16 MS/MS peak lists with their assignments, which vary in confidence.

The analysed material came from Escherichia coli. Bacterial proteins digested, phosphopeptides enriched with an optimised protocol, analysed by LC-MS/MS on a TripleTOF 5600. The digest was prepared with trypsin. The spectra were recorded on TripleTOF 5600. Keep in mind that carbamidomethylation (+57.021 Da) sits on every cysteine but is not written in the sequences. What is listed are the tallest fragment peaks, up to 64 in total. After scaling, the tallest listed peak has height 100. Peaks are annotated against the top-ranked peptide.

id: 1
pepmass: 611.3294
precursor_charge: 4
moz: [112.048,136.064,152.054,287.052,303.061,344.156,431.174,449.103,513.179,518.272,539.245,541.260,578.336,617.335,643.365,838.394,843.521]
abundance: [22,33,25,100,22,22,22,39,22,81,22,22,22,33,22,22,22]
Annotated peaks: 344.156 -> internal-GGQT; 431.174 -> internal-SDID; 518.272 -> y_5; 617.335 -> y_6; 643.365 -> y_12++; 843.521 -> y_8
Match: VALQDAGLSVSDIDDVILVGGQTR at M+1 (60%)

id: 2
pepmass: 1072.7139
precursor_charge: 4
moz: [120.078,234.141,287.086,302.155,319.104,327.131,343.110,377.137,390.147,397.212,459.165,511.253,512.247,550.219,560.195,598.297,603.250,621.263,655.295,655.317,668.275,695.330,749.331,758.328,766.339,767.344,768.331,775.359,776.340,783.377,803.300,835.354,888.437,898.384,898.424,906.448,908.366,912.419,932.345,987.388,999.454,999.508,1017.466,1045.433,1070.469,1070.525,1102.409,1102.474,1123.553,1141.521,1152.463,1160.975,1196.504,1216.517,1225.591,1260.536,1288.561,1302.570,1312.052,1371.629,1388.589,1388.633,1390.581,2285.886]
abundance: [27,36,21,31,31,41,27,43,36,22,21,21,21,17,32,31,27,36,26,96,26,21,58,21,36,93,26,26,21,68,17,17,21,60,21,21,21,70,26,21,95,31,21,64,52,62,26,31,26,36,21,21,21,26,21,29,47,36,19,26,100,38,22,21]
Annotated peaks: 120.078 -> imm F; 234.141 -> y_2; 327.131 -> internal-PDN; 390.147 -> internal-SCAA; 397.212 -> y_3; 511.253 -> y_4; 598.297 -> y_5; 655.295 -> y_6; 668.275 -> b_6; 749.331 -> b_7-H2O; 766.339 -> y_7-NH3; 767.344 -> b_7; 768.331 -> y_14++; 783.377 -> y_7; 898.384 -> b_8; 912.419 -> y_8; 999.454 -> y_9; 1045.433 -> b_9; 1070.469 -> y_10; 1102.409 -> b_10; 1141.521 -> y_11; 1152.463 -> b_21-NH3++; 1160.975 -> b_21++; 1388.589 -> y_13
Match: DGEHQTVMM(ox)GWTGDNGDPDNFFATLFSCAASEQGSNYSK (85%)
Modified residues: oxidation on M9
Share of listed intensity explained: 49%
Bond coverage: 18 of 38
Protein's organism: Escherichia coli

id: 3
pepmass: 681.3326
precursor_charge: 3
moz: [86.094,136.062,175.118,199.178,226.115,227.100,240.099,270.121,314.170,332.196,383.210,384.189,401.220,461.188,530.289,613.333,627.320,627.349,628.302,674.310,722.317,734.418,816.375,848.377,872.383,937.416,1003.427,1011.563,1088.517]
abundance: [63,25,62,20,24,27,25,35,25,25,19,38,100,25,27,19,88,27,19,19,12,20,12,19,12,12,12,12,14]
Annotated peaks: 86.094 -> imm L/I; 175.118 -> y_1; 199.178 -> a_2; 227.100 -> internal-PE; 314.170 -> internal-ELA; 383.210 -> y_3-H2O; 384.189 -> y_3-NH3; 401.220 -> y_3; 627.320 -> y_5
Match: ILELAGFLDSY(ph)IPEPER (30%); ILELAGFLDS(ph)YIPEPER (25%)
The fragments leave the site open.

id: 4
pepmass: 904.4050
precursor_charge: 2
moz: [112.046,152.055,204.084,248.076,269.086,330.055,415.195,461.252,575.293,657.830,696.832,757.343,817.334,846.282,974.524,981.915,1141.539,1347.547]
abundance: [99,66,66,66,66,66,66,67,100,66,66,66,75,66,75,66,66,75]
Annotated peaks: 461.252 -> y_3; 575.293 -> y_4; 1347.547 -> b_11
Match: LLAYNCS(ph)PSFNWQK (45%); LLAY(ph)NCSPSFNWQK (10%)
The fragments leave the site open.

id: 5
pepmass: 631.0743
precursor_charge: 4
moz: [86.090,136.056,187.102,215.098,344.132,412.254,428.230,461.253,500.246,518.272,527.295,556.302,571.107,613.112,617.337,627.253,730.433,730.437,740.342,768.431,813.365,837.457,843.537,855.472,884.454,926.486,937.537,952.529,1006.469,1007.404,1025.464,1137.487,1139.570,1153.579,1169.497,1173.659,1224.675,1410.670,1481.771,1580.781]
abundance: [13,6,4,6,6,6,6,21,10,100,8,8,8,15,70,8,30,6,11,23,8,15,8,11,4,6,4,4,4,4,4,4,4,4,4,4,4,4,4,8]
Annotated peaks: 412.254 -> b_4; 461.253 -> y_4; 518.272 -> y_5; 527.295 -> b_5; 617.337 -> y_6; 730.433 -> y_7; 768.431 -> b_8; 837.457 -> b_9-H2O; 855.472 -> b_9; 1580.781 -> b_16-H3PO4
Match: VALQDAGLSVS(ph)DIDDVILVGGQTR (80%); VALQDAGLS(ph)VSDIDDVILVGGQTR (10%)
The fragments leave the site open.
Protein's organism: Escherichia coli

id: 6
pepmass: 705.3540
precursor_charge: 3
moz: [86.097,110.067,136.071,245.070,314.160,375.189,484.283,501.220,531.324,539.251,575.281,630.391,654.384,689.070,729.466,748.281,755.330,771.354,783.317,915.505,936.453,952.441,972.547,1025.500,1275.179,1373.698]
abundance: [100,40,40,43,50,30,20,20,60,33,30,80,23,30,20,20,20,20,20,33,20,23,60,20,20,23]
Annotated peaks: 86.097 -> imm L/I; 531.324 -> y_5; 630.391 -> y_6; 729.466 -> y_7; 771.354 -> b_7; 972.547 -> y_10
Match: DEVNELAEELGADVVVIGSR (90%)
Modified residues: none
Share of listed intensity explained: 38%
Bond coverage: 5 of 19
Protein's organism: Escherichia coli

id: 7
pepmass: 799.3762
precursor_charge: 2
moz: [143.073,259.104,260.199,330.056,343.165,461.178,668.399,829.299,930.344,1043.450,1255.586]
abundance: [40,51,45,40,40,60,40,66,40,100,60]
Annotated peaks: 343.165 -> b_4; 668.399 -> b_7; 829.299 -> y_7; 930.344 -> y_8; 1043.450 -> y_9; 1255.586 -> y_11
Match: GADVLVLTSGQT(ph)DNK (50%); GADVLVLTS(ph)GQTDNK (35%)
The fragments leave the site open.
Protein's organism: Escherichia coli

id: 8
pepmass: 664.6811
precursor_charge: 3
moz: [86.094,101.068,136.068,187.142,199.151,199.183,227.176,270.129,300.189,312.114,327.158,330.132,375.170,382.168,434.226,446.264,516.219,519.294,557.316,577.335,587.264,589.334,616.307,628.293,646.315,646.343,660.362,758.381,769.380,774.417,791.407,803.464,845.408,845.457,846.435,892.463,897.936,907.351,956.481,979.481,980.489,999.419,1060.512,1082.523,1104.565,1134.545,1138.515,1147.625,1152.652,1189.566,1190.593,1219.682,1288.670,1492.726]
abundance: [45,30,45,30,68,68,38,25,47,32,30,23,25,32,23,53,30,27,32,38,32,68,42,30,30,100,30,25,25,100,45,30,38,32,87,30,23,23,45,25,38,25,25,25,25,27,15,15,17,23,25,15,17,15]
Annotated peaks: 86.094 -> imm L/I; 300.189 -> b_3; 446.264 -> y_4; 646.343 -> y_6; 803.464 -> b_8; 956.481 -> y_9-NH3; 1060.512 -> y_10; 1189.566 -> y_11; 1492.726 -> y_14
Match: VVTLSGFVESQAQAEEAVK (90%)
Modified residues: none
Share of listed intensity explained: 20%
Bond coverage: 6 of 18
Protein's organism: Escherichia coli

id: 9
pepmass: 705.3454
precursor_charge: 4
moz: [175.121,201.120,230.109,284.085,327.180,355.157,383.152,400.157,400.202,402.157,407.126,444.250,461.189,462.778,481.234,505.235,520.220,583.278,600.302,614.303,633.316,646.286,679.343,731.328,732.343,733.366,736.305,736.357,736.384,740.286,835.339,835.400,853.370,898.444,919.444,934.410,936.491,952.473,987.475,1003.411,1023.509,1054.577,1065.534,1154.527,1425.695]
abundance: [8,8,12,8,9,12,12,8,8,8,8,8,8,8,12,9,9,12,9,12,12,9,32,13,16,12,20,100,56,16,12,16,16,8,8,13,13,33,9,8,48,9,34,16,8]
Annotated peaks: 175.121 -> y_1; 407.126 -> internal-M(ox)SGD; 679.343 -> y_6; 736.357 -> y_7; 740.286 -> b_7; 853.370 -> b_8; 919.444 -> y_9-NH3; 936.491 -> y_9; 1023.509 -> y_10; 1065.534 -> b_10; 1154.527 -> y_11
Match: GYLM(ox)SGDLVIVTQGDVMSTVGSTNTTR (90%)
Modified residues: oxidation on M4
Share of listed intensity explained: 41%
Bond coverage: 9 of 26
Protein's organism: Escherichia coli

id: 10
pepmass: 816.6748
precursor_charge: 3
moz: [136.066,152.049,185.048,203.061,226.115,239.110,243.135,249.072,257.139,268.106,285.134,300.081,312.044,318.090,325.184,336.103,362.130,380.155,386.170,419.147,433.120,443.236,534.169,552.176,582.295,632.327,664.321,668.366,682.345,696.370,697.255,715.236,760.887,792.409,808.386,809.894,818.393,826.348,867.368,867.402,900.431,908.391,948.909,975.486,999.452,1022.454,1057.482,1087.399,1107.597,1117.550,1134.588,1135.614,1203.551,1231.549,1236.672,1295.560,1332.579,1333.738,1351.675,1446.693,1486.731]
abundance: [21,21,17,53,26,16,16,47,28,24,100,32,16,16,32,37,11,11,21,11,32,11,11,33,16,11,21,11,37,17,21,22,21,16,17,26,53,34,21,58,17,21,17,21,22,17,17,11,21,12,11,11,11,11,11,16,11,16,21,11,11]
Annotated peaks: 249.072 -> y_2; 257.139 -> a_2; 285.134 -> b_2; 318.090 -> y_3-H2O; 325.184 -> internal-PQV; 336.103 -> y_3; 433.120 -> y_4-H2O; 534.169 -> y_5-H2O; 552.176 -> y_5; 632.327 -> b_12-H3PO4++; 696.370 -> b_14-H3PO4++; 715.236 -> y_6; 760.887 -> b_15-H3PO4++; 818.393 -> b_16-H3PO4++; 826.348 -> y_15-NH3++; 867.368 -> b_16++; 908.391 -> b_8; 948.909 -> b_17++; 999.452 -> b_18++; 1134.588 -> b_11-H3PO4
Match: FHTLS(ph)GGKPQVEGAEDYTDSDD (55%); FHT(ph)LSGGKPQVEGAEDYTDSDD (45%)
The fragments leave the site open.
Protein's organism: Escherichia coli

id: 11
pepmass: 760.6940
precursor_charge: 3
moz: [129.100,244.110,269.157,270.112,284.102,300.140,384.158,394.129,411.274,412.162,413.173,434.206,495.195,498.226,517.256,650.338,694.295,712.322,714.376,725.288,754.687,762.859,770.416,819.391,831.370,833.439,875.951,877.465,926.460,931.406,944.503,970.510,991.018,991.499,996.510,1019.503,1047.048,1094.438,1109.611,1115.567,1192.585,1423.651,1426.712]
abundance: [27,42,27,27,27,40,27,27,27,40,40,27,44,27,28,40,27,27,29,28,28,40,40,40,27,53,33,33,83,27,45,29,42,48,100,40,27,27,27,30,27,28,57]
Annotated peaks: 517.256 -> y_5-H2O; 712.322 -> y_12++; 754.687 -> prec-H2O+++; 762.859 -> y_13++; 770.416 -> y_14-H3PO4++; 819.391 -> y_14++; 833.439 -> y_8-H3PO4; 875.951 -> y_15++; 877.465 -> y_16-H3PO4++; 926.460 -> y_16++; 931.406 -> y_8; 970.510 -> y_18-H3PO4++; 996.510 -> y_9-H3PO4; 1019.503 -> y_18++; 1109.611 -> y_10-H3PO4; 1423.651 -> y_12; 1426.712 -> y_13-H3PO4
Match: AGNGETILTSELYTS(ph)KTSAEK (60%); AGNGETILTSELYT(ph)SKTSAEK (15%); AGNGETILTSELYTSKTS(ph)AEK (5%)
The fragments leave the site open.
Protein's organism: Escherichia coli

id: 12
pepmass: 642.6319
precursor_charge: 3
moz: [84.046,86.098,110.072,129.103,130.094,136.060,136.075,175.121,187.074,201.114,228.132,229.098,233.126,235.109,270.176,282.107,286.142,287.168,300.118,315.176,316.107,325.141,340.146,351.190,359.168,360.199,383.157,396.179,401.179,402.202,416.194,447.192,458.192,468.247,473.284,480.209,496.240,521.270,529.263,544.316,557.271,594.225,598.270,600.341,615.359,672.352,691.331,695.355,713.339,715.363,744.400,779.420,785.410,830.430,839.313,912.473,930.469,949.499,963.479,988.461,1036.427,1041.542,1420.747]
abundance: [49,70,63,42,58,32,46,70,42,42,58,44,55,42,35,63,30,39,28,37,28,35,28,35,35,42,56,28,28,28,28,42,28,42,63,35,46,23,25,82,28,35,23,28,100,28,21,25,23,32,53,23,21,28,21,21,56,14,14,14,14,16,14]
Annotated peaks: 84.046 -> imm E-H2O; 86.098 -> imm L/I; 175.121 -> y_1; 286.142 -> internal-IDG; 300.118 -> b_3-H3PO4; 360.199 -> y_3; 473.284 -> y_4; 544.316 -> y_5; 594.225 -> b_5-H2O; 615.359 -> y_6; 744.400 -> y_7; 930.469 -> y_9
Match: DT(ph)TTIIDGVGEEAAIQGR (45%); DTT(ph)TIIDGVGEEAAIQGR (30%); DTTT(ph)IIDGVGEEAAIQGR (15%)
The fragments leave the site open.
Protein's organism: Escherichia coli

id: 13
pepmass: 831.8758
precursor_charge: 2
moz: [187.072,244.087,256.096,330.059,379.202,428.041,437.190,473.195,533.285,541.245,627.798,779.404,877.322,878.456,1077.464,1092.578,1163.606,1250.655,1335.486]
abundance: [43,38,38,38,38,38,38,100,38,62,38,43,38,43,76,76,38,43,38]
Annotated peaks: 187.072 -> b_2; 379.202 -> y_3; 473.195 -> b_5; 1077.464 -> y_9; 1092.578 -> y_10-H3PO4; 1163.606 -> y_11-H3PO4; 1250.655 -> y_12-H3PO4
Match: DAQSALT(ph)VSETTFGR (50%); DAQSALTVS(ph)ETTFGR (35%)
The fragments leave the site open.
Protein's organism: Escherichia coli

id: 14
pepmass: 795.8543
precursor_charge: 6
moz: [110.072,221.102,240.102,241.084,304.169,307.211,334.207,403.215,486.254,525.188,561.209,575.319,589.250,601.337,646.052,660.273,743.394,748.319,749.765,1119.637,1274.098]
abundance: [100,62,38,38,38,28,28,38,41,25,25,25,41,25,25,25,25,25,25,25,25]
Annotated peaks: none
Match: no peptide assigned

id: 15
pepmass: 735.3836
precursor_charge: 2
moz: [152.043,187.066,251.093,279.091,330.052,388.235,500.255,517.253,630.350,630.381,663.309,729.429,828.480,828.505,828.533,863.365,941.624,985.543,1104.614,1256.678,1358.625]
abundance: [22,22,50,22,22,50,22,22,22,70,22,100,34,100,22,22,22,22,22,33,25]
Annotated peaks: none
Match: unknown

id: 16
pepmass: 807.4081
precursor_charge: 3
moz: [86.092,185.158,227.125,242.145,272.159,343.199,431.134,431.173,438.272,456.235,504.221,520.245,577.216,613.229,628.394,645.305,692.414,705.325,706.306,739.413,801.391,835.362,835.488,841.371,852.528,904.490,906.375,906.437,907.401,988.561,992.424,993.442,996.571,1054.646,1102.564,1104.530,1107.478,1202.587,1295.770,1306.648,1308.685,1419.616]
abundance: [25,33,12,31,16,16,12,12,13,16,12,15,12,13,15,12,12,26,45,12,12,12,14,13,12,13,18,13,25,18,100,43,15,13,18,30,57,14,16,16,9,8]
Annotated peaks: none
Match: no peptide assigned